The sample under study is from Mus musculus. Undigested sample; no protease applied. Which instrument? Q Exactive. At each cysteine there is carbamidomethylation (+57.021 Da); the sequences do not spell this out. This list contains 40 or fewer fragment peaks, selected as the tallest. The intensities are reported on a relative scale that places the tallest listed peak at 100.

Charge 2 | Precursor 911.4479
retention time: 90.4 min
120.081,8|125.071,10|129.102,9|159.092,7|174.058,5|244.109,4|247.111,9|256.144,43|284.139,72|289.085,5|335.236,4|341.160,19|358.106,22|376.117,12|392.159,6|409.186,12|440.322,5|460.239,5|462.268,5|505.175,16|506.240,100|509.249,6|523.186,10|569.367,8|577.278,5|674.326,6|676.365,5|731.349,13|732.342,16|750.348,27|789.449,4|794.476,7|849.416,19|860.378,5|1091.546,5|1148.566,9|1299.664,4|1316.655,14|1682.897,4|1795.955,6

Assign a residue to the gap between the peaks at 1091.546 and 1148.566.
The distance between the peaks is 57.020, which fits the residue mass of glycine (G), 57.021.

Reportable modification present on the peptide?
Affirmative: acetylation on the N-terminus.

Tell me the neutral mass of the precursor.
1820.881 Da. Working: subtract the proton mass 1.00728 from the m/z, then multiply by 2.

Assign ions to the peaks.
120.081 (F immonium), 159.092 (W immonium), 174.058 (b1), 244.109 (int(WG)), 256.144 (int(PW-CO)), 284.139 (int(PW)), 289.085 (b2), 341.160 (int(PWG)), 358.106 (b3-H2O), 376.117 (b3), 409.186 (y3), 440.322 (int(KVVL)), 462.268 (int(SFKV)), 505.175 (b4-H2O), 506.240 (y4), 509.249 (int(PAPWG)), 523.186 (b4), 577.278 (y5), 674.326 (y6), 731.349 (y7), 732.342 (b6-H2O), 750.348 (b6), 849.416 (b7), 1091.546 (b9), 1148.566 (b10), 1316.655 (b12)

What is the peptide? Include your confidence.
[Acetyl]-MDSFKVVLEGPAPWGF
Certainty: high

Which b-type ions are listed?
b1, b2, b3, b4, b6, b7, b9, b10 and b12.